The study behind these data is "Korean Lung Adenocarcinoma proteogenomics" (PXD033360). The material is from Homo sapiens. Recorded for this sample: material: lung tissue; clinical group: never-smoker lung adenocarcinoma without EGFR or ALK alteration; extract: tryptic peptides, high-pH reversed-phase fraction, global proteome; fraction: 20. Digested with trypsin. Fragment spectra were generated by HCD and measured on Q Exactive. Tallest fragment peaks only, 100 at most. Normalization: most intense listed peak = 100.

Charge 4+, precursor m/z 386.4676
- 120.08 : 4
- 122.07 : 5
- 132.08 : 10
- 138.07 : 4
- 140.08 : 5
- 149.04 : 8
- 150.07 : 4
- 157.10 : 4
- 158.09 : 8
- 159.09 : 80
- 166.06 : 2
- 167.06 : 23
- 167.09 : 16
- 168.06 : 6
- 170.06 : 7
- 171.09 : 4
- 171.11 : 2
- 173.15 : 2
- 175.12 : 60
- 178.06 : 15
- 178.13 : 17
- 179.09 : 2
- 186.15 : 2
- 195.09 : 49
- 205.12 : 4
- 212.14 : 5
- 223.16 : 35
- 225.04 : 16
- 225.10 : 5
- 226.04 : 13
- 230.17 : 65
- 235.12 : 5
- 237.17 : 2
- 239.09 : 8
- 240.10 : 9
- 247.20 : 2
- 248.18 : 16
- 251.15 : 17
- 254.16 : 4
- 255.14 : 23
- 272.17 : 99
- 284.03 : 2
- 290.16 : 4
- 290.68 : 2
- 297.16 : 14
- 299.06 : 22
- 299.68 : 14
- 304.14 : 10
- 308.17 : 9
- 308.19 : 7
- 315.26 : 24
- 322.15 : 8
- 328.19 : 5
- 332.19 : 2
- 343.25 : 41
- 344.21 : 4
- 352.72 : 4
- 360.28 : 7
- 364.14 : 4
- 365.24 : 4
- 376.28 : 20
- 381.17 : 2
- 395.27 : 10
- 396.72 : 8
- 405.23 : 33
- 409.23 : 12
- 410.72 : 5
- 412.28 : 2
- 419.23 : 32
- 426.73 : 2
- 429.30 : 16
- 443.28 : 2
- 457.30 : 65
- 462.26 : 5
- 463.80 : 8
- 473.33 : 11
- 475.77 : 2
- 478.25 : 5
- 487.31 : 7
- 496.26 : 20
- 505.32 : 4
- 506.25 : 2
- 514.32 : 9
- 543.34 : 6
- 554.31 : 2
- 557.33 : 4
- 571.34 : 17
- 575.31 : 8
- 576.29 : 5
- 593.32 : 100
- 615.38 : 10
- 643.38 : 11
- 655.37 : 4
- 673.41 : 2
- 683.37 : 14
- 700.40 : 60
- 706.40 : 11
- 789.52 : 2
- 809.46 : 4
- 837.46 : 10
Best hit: (+229.16)-LNWGHIPSHPR (prob. 0.99)
Mods: a TMT 6/10/11-plex tag on the N-terminus
Molecular formula: C68[13C]4H108N21[15N]O16
Calculated mass: 1541.8418 Da
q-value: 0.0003
Residues whose order the peaks leave open: none
Fragment matches: y1-NH3 at 158.09, imm W at 159.09, internal-GH-CO at 167.09, y1 at 175.12, internal-GH at 195.09, y3++ at 205.12, internal-HI-CO at 223.16, internal-SH at 225.10, intact tag at 230.17, internal-HP at 235.12, internal-HI at 251.15, y2-H2O at 254.16, y2-NH3 at 255.14, y2 at 272.17, y5++ at 297.16, internal-PSH-H2O at 304.14, internal-GHI at 308.17, a1 at 315.26, internal-PSH at 322.15, b1 at 343.25, internal-WGH at 381.17, y3 at 409.23, b5-NH3++ at 410.72, b5++ at 419.23, a2 at 429.30, b2 at 457.30, b6++ at 475.77, y4-H2O at 478.25, y4 at 496.26, y5-H2O at 575.31, y5 at 593.32, a3 at 615.38, b3 at 643.38, b4-NH3 at 683.37, b4 at 700.40, y6 at 706.40, a5 at 809.46, b5 at 837.46